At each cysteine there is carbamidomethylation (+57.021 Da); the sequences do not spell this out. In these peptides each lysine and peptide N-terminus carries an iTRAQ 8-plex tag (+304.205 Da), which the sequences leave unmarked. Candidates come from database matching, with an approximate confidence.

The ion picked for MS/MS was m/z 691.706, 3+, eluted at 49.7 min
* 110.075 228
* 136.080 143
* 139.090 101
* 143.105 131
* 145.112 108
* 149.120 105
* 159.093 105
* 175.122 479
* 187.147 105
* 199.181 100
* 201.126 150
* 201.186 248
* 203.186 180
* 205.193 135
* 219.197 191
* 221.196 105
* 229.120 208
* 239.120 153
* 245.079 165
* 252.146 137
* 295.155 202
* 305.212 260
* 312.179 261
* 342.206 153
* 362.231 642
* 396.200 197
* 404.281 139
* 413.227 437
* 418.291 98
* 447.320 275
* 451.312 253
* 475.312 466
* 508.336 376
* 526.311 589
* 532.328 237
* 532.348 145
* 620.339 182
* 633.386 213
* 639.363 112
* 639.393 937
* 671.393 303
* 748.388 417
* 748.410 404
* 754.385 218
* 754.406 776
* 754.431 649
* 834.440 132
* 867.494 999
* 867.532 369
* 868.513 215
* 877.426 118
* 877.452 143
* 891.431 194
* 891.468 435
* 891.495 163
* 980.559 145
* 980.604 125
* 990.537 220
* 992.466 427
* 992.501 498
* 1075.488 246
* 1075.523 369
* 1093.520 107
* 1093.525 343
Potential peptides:
1. GLGTDEDTIIDIITHR - very strong
Modifications: only the fixed ones
Elemental formula: C82[13C]7H149N24[15N]O31
Explained intensity: 52%
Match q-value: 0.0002
Organism: Felis catus
Annotation:
867.494  y7+
639.393  y5+
754.431  y6+
362.231  b1+
526.311  y4+
992.501  b7+
175.122  y1+
475.312  b2+
413.227  y3+
748.410  b5+
1075.523  b8-H2O+
1093.525  b8+
447.320  a2+
312.179  y2+
305.212  tag ion
633.386  b4+
229.120  int(ID)
295.155  y2-NH3+
396.200  y3-NH3+
245.079  int(DE)
532.348  b3+
877.452  b6+
980.604  y8+

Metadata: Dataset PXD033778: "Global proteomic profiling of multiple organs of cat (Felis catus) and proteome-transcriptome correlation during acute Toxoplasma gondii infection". Sampled organism(s): Felis catus. Sample details: time: 7 days post-infection. Digestion enzyme: trypsin. Recorded on TripleTOF 5600.